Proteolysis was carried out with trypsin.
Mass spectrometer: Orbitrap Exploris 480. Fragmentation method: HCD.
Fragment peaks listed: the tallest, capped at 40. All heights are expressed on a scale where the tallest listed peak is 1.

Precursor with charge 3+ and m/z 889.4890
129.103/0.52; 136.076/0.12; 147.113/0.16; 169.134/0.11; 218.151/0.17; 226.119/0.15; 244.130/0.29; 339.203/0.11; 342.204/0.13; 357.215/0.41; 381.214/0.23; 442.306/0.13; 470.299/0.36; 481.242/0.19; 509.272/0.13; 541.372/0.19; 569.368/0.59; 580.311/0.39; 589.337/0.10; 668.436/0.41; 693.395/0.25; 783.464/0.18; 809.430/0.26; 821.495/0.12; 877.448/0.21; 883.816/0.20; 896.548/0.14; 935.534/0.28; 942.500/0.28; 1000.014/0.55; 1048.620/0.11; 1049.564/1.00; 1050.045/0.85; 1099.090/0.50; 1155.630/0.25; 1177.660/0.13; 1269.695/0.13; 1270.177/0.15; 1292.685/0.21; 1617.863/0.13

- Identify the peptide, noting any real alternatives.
  KDILVVDLH[Oxidation]PVEDEINKLAQYAK
Conf.: very likely
Lower-ranked matches: none found

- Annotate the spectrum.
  {"y(1)": 147.113, "y(2)": 218.151, "y(3)": 381.214, "y(4)": 509.272, "y(5)": 580.311, "y(6)": 693.395, "y(7)": 821.495, "y(8)": 935.534, "y(9)": 1048.620, "y(10)": 1177.660, "y(10)++": 589.337, "y(11)": 1292.685, "y(14)": 1617.863, "y(14)++": 809.430, "y(16)++": 942.500, "y(17)++": 1000.014, "y(19)++": 1099.090, "y(20)++": 1155.630, "b(2)": 244.130, "b(3)": 357.215, "b(4)": 470.299, "b(5)": 569.368, "b(6)": 668.436, "b(7)": 783.464, "b(8)": 896.548, "y(1)-H2O": 129.103, "y(15)-NH3++": 877.448, "b(2)-H2O": 226.119, "b(3)-H2O": 339.203, "a(4)": 442.306, "a(5)": 541.372, "precursor-NH3+++": 883.816, "int DIL": 342.204, "int VDLH[Oxidation]": 481.242, "immonium Y": 136.076}

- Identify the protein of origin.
  Tetrahydromethanopterin S-methyltransferase subunit B (mtrB, Q6LWZ1, Methanococcus maripaludis), residues 26 to 48.

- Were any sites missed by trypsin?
  Cleavage was missed after K1 and K17, for a total of 2.

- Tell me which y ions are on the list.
  y1, y2, y3, y4, y5, y6, y7, y8, y9, y10, y11, y14, y16, y17, y19 and y20.